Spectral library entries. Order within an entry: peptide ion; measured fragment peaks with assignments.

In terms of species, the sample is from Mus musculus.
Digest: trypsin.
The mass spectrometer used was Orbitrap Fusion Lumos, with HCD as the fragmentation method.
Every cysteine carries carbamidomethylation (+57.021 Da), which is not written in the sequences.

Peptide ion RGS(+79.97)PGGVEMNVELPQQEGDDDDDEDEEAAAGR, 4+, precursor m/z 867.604
{169.097, 139}
{175.119, 385} "y1"
{178.229, 207}
{181.097, 161}
{209.091, 188}
{226.119, 306}
{232.140, 197} "y2"
{249.159, 489}
{272.172, 741}
{283.152, 186} "b3-H3PO4"
{303.178, 347} "y3"
{344.161, 612}
{354.177, 226} "int(PQQ)"
{360.104, 167} "int(DDE)"
{372.156, 529}
{374.215, 359} "y4"
{445.252, 470} "y5"
{457.245, 649}
{466.222, 125}
{475.230, 130}
{485.240, 674}
{574.295, 361} "y6"
{582.745, 130} "b11++"
{592.774, 140}
{691.300, 171} "b7"
{703.336, 322} "y7"
{747.394, 207}
{789.898, 137}
{818.370, 287} "y8"
{818.908, 146}
{819.396, 431}
{820.339, 419} "b8"
{823.417, 181}
{825.836, 163}
{835.399, 138}
{861.357, 156}
{864.389, 160}
{901.365, 148}
{907.895, 137}
{909.882, 816}
{915.431, 125}
{919.391, 135}
{931.445, 317}
{938.550, 145}
{944.398, 243}
{947.409, 229} "y9"
{951.367, 189} "b9"
{953.400, 999}
{958.870, 373}
{962.415, 149}
{964.441, 149}
{1002.392, 286}
{1009.945, 311}
{1010.443, 427}
{1029.426, 174}
{1059.428, 215}
{1065.421, 328} "b10"
{1066.980, 126}
{1071.053, 141}
{1090.475, 151}
{1203.544, 192}
{1293.526, 306} "b12"
{1310.578, 122}
{1406.604, 305} "b13"
ID confidence: firm